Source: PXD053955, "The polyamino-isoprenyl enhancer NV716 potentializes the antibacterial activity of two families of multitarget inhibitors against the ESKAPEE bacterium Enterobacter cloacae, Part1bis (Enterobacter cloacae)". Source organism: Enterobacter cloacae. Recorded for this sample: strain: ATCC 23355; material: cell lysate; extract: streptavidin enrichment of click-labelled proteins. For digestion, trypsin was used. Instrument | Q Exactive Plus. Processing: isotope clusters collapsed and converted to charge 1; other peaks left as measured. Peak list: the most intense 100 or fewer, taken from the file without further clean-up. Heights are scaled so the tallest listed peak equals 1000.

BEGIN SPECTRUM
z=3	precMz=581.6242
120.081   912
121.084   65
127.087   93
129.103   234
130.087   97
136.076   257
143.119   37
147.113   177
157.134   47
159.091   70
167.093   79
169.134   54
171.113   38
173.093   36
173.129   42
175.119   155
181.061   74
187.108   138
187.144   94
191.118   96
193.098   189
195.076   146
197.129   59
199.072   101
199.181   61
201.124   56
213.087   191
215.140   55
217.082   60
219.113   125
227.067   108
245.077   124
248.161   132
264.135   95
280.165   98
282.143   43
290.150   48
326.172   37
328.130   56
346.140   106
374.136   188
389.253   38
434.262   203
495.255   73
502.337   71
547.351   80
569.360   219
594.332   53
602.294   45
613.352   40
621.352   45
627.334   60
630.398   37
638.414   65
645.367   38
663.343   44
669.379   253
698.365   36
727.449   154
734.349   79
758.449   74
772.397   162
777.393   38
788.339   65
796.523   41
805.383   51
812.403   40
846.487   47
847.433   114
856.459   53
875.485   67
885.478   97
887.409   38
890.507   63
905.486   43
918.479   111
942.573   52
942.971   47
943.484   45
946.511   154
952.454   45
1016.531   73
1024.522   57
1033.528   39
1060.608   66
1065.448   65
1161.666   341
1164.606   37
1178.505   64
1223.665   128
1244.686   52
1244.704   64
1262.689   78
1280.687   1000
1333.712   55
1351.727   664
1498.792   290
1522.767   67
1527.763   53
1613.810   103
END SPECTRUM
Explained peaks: y_1 (147.113); y_2 (248.161); y_4 (434.262); y_5 (547.351); y_9 (1060.608); y_10 (1223.665); y_11 (1280.687); y_12 (1351.727); y_13 (1498.792); y_14 (1613.810); b_2 (245.077); y_1-H2O (129.103); y_1-NH3 (130.087); y_11-H2O (1262.689); y_12-H2O (1333.712); b_2-H2O (227.067); b_3-H2O (374.136); b_10-H2O (1178.505); a_2 (217.082); int. VS (187.108); int. FA-CO (191.118); int. FA (219.113); imm(F) (120.081); imm(Y) (136.076); imm(F) isotope (121.084)
Possible peptides:
#1 EDFAGYRDELIVSTK, 0.99
Calculated monoisotopic mass: 1741.8523 Da
Error: -0.9 ppm
Bond coverage: 10 of 14
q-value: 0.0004
Source protein: Aldo/keto reductase (HWQ14_08755, A0A7H8UCX8)
Measured neutral mass: 1741.851 Da